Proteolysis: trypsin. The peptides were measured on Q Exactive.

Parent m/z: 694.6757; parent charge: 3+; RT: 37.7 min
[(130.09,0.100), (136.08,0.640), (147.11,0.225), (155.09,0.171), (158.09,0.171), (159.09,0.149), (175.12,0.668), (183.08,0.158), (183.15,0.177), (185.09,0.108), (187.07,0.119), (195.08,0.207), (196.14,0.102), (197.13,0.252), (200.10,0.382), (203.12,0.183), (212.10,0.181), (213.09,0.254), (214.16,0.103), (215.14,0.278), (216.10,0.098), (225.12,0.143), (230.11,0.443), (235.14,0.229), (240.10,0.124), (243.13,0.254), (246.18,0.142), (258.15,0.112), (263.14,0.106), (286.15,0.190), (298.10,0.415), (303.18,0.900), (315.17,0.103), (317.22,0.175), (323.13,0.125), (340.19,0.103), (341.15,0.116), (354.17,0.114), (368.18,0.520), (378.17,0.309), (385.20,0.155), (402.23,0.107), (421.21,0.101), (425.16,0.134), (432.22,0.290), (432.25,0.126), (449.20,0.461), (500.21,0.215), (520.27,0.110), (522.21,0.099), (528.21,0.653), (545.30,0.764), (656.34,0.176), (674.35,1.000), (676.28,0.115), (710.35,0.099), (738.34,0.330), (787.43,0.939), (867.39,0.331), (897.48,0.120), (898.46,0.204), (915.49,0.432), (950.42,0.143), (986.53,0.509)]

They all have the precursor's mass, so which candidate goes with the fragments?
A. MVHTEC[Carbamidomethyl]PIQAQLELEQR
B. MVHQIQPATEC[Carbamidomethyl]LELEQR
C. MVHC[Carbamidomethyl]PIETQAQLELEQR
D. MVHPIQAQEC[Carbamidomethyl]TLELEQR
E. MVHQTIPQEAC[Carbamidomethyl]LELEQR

C, MVHC[Carbamidomethyl]PIETQAQLELEQR.

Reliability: confident
Annotation:
175.12 → y1
303.18 → y2
432.22 → y3
545.30 → y4
674.35 → y5
787.43 → y6
915.49 → y7
986.53 → y8
368.18 → b3
528.21 → b4
738.34 → b6
867.39 → b7
158.09 → y1-NH3
286.15 → y2-NH3
656.34 → y5-H2O
897.48 → y7-H2O
898.46 → y7-NH3
950.42 → b8-H2O
203.12 → a2
500.21 → a4
710.35 → a6
200.10 → internal-QA
212.10 → internal-TQ-H2O
215.14 → internal-IE-CO
225.12 → internal-IE-H2O
230.11 → internal-TQ
243.13 → internal-IE
298.10 → internal-HC[Carbamidomethyl]
340.19 → internal-PIE